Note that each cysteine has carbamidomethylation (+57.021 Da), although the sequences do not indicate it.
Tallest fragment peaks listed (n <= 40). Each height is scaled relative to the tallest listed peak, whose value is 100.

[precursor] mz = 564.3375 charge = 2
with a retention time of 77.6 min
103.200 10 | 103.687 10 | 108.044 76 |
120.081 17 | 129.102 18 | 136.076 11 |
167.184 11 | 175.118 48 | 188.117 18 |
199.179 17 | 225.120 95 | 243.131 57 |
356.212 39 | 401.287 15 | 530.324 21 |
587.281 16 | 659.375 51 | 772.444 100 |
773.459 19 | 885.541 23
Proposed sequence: [Acetyl]-SLLLEEIIR
ID confidence: firm, 99%
Also possible: -
Calculated monoisotopic mass: 1126.6598 Da | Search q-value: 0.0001 | Observed mass: 1126.660 Da | Residues the ladder does not order: S1-L2
Ions assigned: y1 175.12, b2-H2O 225.12, b2 243.13, b3 356.21, y3 401.29, y4 530.32, y5 659.38, y6 772.44, y7 885.54

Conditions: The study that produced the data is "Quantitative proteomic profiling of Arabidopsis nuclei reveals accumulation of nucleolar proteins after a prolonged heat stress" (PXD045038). Source species: Arabidopsis thaliana. The study asks how heat stress changes the nuclear proteome of Arabidopsis seedlings. Nuclei were isolated from 15-day-old Col-0 seedlings at 22 °C, after 37 °C for 4 h or 24 h, and after 24 h recovery at 22 °C, with three biological replicates each, and analysed by label-free quantification. Recorded for this sample: strain: Col-0; material: seedling nuclei; time: 15-day-old seedlings; medium: MS medium with 1% sucrose; extract: nuclear protein extract. Proteolysis: trypsin. Analysis was carried out on Q Exactive Plus.